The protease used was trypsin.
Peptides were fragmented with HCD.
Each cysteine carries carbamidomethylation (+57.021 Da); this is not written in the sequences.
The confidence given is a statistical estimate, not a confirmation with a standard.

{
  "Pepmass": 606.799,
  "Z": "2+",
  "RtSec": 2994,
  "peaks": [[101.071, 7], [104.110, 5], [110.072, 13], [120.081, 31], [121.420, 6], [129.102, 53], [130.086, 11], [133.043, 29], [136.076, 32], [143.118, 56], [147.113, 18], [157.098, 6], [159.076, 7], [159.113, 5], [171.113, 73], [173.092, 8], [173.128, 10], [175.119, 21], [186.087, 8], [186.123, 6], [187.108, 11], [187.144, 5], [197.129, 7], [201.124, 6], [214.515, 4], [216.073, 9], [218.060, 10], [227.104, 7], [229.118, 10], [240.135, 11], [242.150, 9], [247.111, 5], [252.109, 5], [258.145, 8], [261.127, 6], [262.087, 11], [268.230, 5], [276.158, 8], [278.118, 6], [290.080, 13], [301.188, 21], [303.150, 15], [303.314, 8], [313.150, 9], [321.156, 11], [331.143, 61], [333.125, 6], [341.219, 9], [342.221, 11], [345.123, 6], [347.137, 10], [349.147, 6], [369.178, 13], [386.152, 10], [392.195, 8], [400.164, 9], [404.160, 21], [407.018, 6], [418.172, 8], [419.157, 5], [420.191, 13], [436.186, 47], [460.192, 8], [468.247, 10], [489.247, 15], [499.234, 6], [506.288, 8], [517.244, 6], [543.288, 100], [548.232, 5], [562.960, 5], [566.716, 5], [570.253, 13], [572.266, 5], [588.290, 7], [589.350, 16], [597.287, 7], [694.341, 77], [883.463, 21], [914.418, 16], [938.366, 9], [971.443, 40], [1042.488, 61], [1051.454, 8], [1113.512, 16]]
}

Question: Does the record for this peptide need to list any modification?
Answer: The answer is no.

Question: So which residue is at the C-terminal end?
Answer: It is lysine (K).

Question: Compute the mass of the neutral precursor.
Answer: 1211.583 Da, from (m/z − 1.00728) × 2.

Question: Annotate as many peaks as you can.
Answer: 147.113 = y1 +K, 468.247 = y4 +SYA, 597.287 = y5 +E, 694.341 = y6 +P, 914.418 = y8 +GY, 971.443 = y9 +G, 1042.488 = y10 +A, 1113.512 = y11 +A, 171.113 = b2 +VA, 242.150 = b3 +A, 129.102 = y1-H2O, 130.086 = y1-NH3, 201.124 = y2-NH3, 143.118 = a2, 186.087 = int AGG, 548.232 = int PESYA, 136.076 = imm(Y)

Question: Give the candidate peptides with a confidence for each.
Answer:
1) VAAGGYPESYAK (confidence 99%)

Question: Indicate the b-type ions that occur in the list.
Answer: b2 and b3.

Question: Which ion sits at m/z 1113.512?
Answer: The ion observed at m/z 1113.512 is y11. It represents the last 11 residues (AAGGYPESYAK), charge 1+.

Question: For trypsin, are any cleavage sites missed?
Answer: No site was missed.